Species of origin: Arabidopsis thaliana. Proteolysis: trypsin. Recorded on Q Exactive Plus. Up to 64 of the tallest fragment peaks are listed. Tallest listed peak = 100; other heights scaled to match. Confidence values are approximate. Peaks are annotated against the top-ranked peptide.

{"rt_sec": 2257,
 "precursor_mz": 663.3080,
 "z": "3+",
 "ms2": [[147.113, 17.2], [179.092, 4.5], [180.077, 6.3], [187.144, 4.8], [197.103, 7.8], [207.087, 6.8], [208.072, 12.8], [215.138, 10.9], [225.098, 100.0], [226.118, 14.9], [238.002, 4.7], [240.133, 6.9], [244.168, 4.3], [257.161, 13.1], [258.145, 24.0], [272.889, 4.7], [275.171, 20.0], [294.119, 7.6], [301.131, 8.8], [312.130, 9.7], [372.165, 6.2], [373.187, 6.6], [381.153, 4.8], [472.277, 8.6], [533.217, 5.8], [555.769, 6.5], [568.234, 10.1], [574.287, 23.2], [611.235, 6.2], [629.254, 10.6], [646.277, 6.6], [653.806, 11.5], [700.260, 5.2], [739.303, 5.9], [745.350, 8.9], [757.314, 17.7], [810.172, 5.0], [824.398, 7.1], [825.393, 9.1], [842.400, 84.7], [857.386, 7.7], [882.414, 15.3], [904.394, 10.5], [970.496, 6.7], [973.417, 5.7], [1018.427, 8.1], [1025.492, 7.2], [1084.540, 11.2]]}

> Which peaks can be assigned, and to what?
225.098: b2, 842.400: y8, 258.145: y2-NH3, 574.287: y5, 275.171: y2, 757.314: b7, 147.113: y1, 882.414: y16++, 257.161: y2-H2O, 1084.540: y10, 629.254: b6, 568.234: internal PGNPSD, 312.130: b3, 745.350: y7, 1018.427: b9, 197.103: a2, 857.386: b16++, 294.119: b3-H2O, 824.398: y8-H2O, 207.087: b2-H2O, 970.496: y9, 611.235: b6-H2O, 739.303: b7-H2O, 381.153: b4-H2O

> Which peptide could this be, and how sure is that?
SHSSTEQFNKPGNPSDQK [secure, 99%]

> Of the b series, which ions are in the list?
b2, b3, b6, b7, b9 and b16.

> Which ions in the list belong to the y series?
y1, y2, y5, y7, y8, y9, y10 and y16.

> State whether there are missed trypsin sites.
Zero missed sites.